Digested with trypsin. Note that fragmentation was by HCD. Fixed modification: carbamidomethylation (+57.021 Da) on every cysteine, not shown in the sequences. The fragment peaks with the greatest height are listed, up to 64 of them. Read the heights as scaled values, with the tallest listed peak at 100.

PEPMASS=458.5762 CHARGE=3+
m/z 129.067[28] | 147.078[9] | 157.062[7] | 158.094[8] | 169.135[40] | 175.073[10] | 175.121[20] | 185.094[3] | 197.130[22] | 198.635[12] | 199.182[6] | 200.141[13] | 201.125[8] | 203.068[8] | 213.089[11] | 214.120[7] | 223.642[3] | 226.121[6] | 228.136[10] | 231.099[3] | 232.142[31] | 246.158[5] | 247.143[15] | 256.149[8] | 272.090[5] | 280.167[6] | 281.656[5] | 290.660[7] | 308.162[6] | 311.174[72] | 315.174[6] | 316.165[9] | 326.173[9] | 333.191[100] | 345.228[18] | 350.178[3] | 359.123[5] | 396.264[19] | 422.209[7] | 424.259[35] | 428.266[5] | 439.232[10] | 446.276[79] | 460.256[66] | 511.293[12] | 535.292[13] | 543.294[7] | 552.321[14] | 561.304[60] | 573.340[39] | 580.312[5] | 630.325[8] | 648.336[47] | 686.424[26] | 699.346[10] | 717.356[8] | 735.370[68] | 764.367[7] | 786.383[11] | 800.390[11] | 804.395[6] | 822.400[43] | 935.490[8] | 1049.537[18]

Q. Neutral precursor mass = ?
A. In daltons, 1372.707, from (m/z − 1.00728) × 3.

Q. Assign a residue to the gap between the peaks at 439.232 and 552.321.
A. Spacing 113.089 -> leucine or isoleucine (L/I), residue mass 113.084.

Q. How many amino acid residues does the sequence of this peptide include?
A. Its length is 14 residues.

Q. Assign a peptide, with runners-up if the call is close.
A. GAPVNISSSDLTGR
Conf.: 0.99

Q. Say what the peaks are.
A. 333.191 = y3, 446.276 = y4, 311.174 = internal PVN, 735.370 = y7, 561.304 = y5, 648.336 = y6, 822.400 = y8, 169.135 = internal PV-CO, 424.259 = internal PVNI, 232.142 = y2, 129.067 = b2, 197.130 = internal PV, 175.121 = y1, 1049.537 = y10, 552.321 = b6, 200.141 = internal NI-CO, 535.292 = b6-NH3, 511.293 = internal PVNIS, 175.073 = internal SS, 228.136 = internal NI, 439.232 = b5, 316.165 = y3-NH3, 147.078 = internal SS-CO, 717.356 = y7-H2O, 201.125 = internal IS, 203.068 = internal SD, 935.490 = y9, 158.094 = y1-NH3, 630.325 = y6-H2O, 157.062 = internal SS-H2O, 543.294 = y5-H2O, 422.209 = b5-NH3, 214.120 = internal VN, 804.395 = y8-H2O, 226.121 = b3, 428.266 = y4-H2O, 223.642 = y4(2+)